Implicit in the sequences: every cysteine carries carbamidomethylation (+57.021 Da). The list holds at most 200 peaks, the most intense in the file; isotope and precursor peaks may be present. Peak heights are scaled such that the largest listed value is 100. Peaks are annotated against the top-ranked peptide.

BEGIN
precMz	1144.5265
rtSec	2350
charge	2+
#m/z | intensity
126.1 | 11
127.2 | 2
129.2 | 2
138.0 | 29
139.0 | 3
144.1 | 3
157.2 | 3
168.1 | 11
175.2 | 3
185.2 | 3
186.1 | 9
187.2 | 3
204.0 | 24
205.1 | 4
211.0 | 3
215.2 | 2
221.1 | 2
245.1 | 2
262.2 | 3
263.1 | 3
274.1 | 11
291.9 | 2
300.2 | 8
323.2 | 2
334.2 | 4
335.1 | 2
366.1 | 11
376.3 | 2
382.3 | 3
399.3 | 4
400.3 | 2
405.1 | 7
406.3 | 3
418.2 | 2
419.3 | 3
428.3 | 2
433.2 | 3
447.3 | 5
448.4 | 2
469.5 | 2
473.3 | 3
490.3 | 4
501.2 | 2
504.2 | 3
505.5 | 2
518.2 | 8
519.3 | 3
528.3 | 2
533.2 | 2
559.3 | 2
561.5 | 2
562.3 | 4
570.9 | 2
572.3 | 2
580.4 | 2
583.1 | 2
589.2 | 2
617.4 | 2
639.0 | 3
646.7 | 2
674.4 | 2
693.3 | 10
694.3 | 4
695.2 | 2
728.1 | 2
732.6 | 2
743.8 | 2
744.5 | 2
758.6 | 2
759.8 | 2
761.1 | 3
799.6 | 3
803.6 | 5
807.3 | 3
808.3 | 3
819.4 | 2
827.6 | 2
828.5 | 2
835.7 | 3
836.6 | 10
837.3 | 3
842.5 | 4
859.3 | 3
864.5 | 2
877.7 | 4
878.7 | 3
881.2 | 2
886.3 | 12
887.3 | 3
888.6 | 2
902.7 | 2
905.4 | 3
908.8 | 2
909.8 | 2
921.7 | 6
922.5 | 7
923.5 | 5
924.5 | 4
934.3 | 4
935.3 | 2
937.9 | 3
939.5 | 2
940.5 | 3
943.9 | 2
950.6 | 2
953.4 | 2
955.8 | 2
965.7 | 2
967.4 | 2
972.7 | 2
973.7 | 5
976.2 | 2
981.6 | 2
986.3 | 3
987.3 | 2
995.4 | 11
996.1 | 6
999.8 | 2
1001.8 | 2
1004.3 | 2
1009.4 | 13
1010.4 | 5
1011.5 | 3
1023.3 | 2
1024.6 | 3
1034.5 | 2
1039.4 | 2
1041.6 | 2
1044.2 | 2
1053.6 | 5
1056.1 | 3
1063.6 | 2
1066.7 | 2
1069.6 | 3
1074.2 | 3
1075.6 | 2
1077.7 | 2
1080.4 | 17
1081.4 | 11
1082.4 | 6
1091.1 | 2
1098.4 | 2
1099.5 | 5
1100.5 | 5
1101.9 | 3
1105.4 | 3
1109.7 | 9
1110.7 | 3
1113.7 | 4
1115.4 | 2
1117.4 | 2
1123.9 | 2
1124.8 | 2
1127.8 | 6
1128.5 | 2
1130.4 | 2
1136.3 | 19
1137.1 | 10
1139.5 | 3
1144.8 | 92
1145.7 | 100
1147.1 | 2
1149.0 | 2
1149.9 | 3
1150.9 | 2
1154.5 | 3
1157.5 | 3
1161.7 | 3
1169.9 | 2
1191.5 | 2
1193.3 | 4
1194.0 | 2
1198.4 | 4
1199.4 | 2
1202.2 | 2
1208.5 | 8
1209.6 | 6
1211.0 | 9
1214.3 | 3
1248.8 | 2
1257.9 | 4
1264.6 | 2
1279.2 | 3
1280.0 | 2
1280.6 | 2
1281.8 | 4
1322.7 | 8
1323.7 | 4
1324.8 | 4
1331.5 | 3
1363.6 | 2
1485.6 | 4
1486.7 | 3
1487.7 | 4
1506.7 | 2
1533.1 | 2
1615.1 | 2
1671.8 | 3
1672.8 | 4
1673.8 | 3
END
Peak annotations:
175.2 y1 +R
262.2 y2 +S
399.3 y3 +H
562.3 y4 +Y
693.3 y5 +M
808.3 y6 +D
922.5 y7 +N
1009.4 y8 +S
1080.4 y9 +A
1208.5 y10 +K
1322.7 y11 +N
1485.6 y12 +Y
1671.8 y14 +GE
836.6 y14++
886.3 y15++ +V
995.4 y17++ +FA
185.2 b2 +AL
300.2 b3 +D
447.3 b4 +F
518.2 b5 +A
617.4 b6 +V
674.4 b7 +G
245.1 y2-NH3
905.4 y7-NH3
157.2 a2
419.3 a4
490.3 a5
448.4 b4 isotope
519.3 b5 isotope
694.3 y5 isotope
923.5 y7 isotope
1010.4 y8 isotope
1081.4 y9 isotope
1209.6 y10 isotope
1323.7 y11 isotope
1486.7 y12 isotope
1672.8 y14 isotope
Candidates, best first:
- ALDFAVGEYNKASNDMYHSR (confident, 99%)
Modifications: none
Formula: C99H146N28O33S
Calculated monoisotopic mass: 2287.0328 Da
Precursor mass error: +2.5 ppm
Explained intensity: 22%
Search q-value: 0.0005
Protein match: Cystatin-C (CST3, P01034)
Protein positions: 52-71
Organism: Homo sapiens
Order not fixed by the main ion series: A1-L2

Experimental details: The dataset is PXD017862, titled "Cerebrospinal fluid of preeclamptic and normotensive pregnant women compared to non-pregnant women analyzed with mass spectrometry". Species: Homo sapiens. Sample conditions: material: cerebrospinal fluid. Proteolysis was carried out with trypsin. MS/MS on Orbitrap Fusion Lumos, fragmentation by HCD. Expect fragment mass errors of up to 0.5 m/z.